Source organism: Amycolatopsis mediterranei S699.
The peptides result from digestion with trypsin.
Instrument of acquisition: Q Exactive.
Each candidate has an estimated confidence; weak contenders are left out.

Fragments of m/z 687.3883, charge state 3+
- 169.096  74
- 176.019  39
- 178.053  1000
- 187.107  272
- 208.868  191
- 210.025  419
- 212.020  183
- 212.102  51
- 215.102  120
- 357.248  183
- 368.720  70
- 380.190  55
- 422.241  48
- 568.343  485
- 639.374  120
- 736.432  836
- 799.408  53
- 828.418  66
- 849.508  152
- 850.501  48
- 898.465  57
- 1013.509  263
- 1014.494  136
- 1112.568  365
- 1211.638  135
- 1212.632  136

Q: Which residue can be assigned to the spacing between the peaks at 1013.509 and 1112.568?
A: Gap: 99.059 | Match: valine (V) | Residue mass: 99.068

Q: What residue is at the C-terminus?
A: Lysine, i.e. K.

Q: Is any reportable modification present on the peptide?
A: No, there is none to report.

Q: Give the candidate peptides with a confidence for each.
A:
  DVSLYHIGQVVLPAPNPLK, 99%

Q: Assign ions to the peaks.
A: PA internal = 169.096; a2 = 187.107; PN internal = 212.102; b2 = 215.102; y3 = 357.248; y7^2 = 368.720; PAPN internal = 380.190; y5 = 568.343; y6 = 639.374; y7 = 736.432; b7 = 828.418; y8 = 849.508; b9 = 1013.509; b10 = 1112.568; b11 = 1211.638; b11 13C = 1212.632

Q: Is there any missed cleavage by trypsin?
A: No, none.